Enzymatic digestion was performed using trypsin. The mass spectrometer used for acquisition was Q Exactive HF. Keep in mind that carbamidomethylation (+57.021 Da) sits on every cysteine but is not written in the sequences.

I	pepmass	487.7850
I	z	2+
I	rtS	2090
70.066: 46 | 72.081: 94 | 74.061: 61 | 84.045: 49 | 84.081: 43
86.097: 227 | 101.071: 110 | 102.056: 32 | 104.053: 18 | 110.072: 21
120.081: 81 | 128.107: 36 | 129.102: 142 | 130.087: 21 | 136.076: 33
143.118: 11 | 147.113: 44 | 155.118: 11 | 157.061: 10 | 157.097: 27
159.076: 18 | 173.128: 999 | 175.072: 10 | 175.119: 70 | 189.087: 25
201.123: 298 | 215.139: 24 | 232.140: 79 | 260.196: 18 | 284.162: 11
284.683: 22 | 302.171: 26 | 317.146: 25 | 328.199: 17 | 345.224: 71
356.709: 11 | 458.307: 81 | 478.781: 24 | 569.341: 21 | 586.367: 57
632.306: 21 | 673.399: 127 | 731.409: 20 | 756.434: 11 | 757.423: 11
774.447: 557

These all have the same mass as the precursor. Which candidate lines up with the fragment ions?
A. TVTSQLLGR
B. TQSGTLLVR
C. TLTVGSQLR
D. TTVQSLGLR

Option A: TVTSQLLGR.

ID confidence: very strong, 99%
Peak identities:
175.119,y1
232.140,y2
345.224,y3
458.307,y4
586.367,y5
673.399,y6
774.447,y7
201.123,b2
302.171,b3
328.199,y3-NH3
569.341,y5-NH3
756.434,y7-H2O
757.423,y7-NH3
284.162,b3-H2O
74.061,a1
173.128,a2
478.781,prec-H2O^2+
189.087,int(TS)
317.146,int(TSQ)
72.081,imm(V)
84.045,imm(Q-NH3)
86.097,imm(L/I)
101.071,imm(Q)